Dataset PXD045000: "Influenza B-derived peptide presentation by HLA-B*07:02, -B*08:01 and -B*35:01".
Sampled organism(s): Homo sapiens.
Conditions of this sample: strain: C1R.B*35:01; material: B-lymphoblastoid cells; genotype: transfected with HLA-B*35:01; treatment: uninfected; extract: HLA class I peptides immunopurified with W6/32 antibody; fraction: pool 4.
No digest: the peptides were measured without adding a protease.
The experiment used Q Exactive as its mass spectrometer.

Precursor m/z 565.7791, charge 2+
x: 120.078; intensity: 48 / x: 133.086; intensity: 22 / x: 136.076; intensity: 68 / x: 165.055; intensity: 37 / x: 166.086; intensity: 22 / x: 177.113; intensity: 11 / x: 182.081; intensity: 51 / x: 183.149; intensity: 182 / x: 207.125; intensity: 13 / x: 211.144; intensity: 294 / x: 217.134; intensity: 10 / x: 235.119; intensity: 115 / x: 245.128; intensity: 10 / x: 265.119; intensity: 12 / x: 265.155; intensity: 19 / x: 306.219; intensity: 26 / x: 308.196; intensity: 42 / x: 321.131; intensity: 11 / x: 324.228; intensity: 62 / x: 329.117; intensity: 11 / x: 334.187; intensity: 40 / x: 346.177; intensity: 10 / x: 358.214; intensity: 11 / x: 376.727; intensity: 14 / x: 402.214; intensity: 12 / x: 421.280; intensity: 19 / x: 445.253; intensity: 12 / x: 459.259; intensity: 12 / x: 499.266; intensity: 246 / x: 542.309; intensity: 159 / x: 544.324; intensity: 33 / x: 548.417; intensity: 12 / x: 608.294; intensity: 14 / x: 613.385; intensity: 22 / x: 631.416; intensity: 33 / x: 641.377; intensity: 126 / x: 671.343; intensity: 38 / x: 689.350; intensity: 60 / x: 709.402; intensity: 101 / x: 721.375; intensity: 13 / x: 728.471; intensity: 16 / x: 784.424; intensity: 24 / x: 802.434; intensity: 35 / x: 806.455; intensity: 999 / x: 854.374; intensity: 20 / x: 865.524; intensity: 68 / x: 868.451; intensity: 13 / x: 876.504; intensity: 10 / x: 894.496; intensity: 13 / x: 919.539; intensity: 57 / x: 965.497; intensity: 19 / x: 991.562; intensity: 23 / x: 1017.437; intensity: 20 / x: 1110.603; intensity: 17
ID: TPFLTELM(+15.99)Y [0.90]
Mods: oxidation on M8 | Formula: C53H79N9O16S | Precursor mass error: +6.3 ppm | Explained intensity: 11% | Cleavages seen: 5 of 8 | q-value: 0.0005 | Protein match: Isoleucine--tRNA ligase, cytoplasmic (IARS1, P41252) | Taxon: Homo sapiens
Peak annotations:
136.076 → imm. Y
689.350 → b6
182.081 → y1
671.343 → b6-H2O
802.434 → b7
784.424 → b7-H2O
965.497 → y8-CH4SO
608.294 → y5-CH4SO
868.451 → y7-CH4SO
721.375 → y6-CH4SO
265.119 → y2-CH4SO
459.259 → b4
329.117 → y2
346.177 → b3
Likely co-fragmented peptide: LPLPPIPHVF, 2+, precursor 565.34. Ions: y1 166.086, b2 211.144, y2 265.155, b3 324.228, y3 402.214, b4 421.280, y4 499.266, b6 631.416, y6 709.402, b7 728.471, y7 806.455, b8 865.524, y8 919.539